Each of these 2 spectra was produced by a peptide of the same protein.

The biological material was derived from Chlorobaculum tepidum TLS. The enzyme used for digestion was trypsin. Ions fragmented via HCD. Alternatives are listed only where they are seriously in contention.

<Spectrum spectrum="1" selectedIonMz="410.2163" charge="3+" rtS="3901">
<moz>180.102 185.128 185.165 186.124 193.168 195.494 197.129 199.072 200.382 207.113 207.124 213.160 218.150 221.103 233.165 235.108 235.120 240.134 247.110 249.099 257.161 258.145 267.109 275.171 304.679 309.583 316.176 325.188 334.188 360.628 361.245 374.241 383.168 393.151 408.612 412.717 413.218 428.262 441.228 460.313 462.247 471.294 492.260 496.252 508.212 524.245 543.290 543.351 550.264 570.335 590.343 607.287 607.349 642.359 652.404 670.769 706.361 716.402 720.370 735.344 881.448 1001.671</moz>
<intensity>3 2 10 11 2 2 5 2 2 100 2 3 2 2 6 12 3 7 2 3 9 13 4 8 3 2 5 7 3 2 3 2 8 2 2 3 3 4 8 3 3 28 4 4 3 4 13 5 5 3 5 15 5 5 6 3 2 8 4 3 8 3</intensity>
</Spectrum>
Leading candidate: SFLGSEHPVQK
Confidence in the match: very strong, 99%
Lower-ranked matches: none close
Assigned peaks: a2 at 207.113; y4 at 471.294; y2-NH3 at 258.145; b2 at 235.108; y2-H2O at 257.161; y8^2 at 441.228; y2 at 275.171; y8 at 881.448; internal PVQ at 325.188; internal PV at 197.129; y6-NH3 at 720.370; internal EH at 267.109; internal HP at 235.120; y5^2 at 304.679; internal EH-H2O at 249.099; internal HPVQ at 462.247; y7^2 at 412.717; internal HPV at 334.188; y3 at 374.241; internal HP-CO at 207.124

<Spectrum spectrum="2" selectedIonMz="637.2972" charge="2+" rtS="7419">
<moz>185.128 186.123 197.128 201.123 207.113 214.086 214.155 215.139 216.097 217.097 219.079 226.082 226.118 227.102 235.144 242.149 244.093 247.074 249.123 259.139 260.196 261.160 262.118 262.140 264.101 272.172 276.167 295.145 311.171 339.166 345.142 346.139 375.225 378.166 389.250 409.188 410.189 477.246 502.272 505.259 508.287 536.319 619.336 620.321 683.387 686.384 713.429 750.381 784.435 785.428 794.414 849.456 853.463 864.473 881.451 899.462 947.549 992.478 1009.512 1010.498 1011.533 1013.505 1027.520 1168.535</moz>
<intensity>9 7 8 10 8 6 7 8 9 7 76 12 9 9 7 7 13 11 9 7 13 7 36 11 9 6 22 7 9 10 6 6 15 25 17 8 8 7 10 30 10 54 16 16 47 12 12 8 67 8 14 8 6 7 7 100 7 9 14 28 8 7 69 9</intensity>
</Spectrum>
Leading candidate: DMQDTFFITR
Confidence in the match: very strong, 99%
Lower-ranked matches: none close
Assigned peaks: y7 at 899.462; a2 at 219.079; y8 at 1027.520; y6 at 784.435; y4 at 536.319; y5 at 683.387; y8-H2O^2 at 505.259; y8-NH3 at 1010.498; y2 at 276.167; y3 at 389.250; y8-H2O at 1009.512; internal QD at 244.093; b2 at 247.074; internal QD-CO at 216.097; internal TF at 249.123; internal IT-H2O at 197.128; internal IT at 215.139; y7-H2O at 881.451; y2-NH3 at 259.139; internal FI at 261.160; internal FF at 295.145; internal QDT at 345.142

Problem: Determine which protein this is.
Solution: Phenylalanine--tRNA ligase alpha subunit (pheS, Q8KAM6).

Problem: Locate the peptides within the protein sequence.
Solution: SFLGSEHPVQK (97-107), DMQDTFFITR (149-158).

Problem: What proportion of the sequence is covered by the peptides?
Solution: 6% (21 of 341 residues).